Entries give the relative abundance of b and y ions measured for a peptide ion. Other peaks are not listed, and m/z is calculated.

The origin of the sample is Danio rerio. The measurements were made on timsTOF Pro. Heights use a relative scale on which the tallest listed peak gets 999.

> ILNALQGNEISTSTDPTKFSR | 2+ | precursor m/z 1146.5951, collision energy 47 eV
409.219	620	y3+
525.340	999	b5+
537.314	689	y4+
638.362	723	y5+
653.398	758	b6+
735.415	344	y6+
951.489	827	y8+
1038.521	723	y9+
1226.601	723	y11+

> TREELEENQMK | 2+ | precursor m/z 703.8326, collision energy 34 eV
258.156	507	b2+
278.153	999	y2+
387.199	380	b3+
406.212	365	y3+
516.241	507	b4+
520.255	872	y4+
629.325	856	b5+
649.297	349	y5+
758.368	777	b6+
778.340	428	y6+
887.411	619	b7+
891.424	523	y7+
1001.453	380	b8+
1020.467	143	y8+
1129.512	365	b9+
1149.509	159	y9+
1260.552	174	b10+

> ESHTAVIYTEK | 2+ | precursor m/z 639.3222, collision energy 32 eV
276.155	218	y2+
354.141	362	b3+
377.203	387	y3+
455.188	210	b4+
526.226	548	b5+
540.266	999	y4+
625.294	733	b6+
653.350	177	y5+
738.378	298	b7+
752.419	226	y6+
823.456	403	y7+
901.441	89	b8+
924.504	942	y8+
1002.489	274	b9+
1061.563	81	y9+

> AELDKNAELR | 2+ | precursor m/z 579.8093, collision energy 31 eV
288.203	938	y2+
314.171	999	b3+
417.246	469	y3+
429.198	184	b4+
488.283	816	y4+
602.326	918	y5+
671.336	550	b6+
730.421	469	y6+
845.448	469	y7+
871.416	428	b8+
958.532	550	y8+

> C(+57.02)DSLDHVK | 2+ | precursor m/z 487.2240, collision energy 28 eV
246.181	716	y2+
363.097	324	b3+
383.240	945	y3+
498.267	446	y4+
591.208	472	b5+
611.351	162	y5+
698.383	999	y6+
728.267	310	b6+
813.410	351	y7+
827.335	283	b7+

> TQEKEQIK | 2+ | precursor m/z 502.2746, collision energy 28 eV
230.114	180	b2+
260.197	253	y2+
359.156	289	b3+
388.255	253	y3+
487.251	54	b4+
517.298	397	y4+
616.294	337	b5+
645.393	716	y5+
744.352	108	b6+
774.436	999	y6+
857.436	319	b7+
902.494	54	y7+